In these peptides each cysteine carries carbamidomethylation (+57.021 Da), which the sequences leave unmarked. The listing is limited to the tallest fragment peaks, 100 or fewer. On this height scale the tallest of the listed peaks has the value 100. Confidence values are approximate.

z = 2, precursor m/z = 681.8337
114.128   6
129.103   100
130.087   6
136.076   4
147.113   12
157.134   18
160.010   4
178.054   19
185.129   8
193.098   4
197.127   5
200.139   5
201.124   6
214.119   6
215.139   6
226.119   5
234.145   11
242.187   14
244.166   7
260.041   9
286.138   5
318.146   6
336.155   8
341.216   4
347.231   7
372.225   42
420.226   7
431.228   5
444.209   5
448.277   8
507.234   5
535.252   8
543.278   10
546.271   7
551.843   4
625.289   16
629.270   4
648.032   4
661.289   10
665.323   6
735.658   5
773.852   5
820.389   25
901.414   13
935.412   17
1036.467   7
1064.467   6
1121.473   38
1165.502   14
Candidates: {"LKGEN[Deamidated]GVEDCLK": 0.99}
Mods: deamidation on N5; Formula: C56H95N15O22S; Theoretical neutral mass: 1361.6497 Da; Precursor error: +2.3 ppm; Share of listed intensity explained: 47%; Bond coverage: 8 of 11; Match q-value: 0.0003; Taxon: Saccharomyces cerevisiae; Neutral mass: 1361.653 Da
Peaks accounted for:
129.103 → y1-H2O
1121.473 → y10
820.389 → y7
935.412 → y8
625.289 → y11²⁺
242.187 → b2
147.113 → y1
543.278 → b5
535.252 → y4
420.226 → y3
1064.467 → y9
130.087 → y1-NH3
286.138 → int. GVE

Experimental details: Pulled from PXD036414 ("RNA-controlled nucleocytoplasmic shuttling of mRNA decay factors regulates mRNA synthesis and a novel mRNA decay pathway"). Species: Saccharomyces cerevisiae. The study asks how nucleocytoplasmic shuttling of the yeast mRNA decay factor Xrn1, imported by the karyopherin Kap120 through two nuclear localization sequences, controls mRNA synthesis and decay. Proteomics runs profile the interactome of FLAG-tagged Xrn1 purified from yeast. Sample details: treatment: anti-FLAG pull-down (bait Xrn1-FLAG); extract: SDS-PAGE in-gel tryptic digest. Protein cleavage by trypsin. Instrument: Q Exactive (fragmentation by HCD).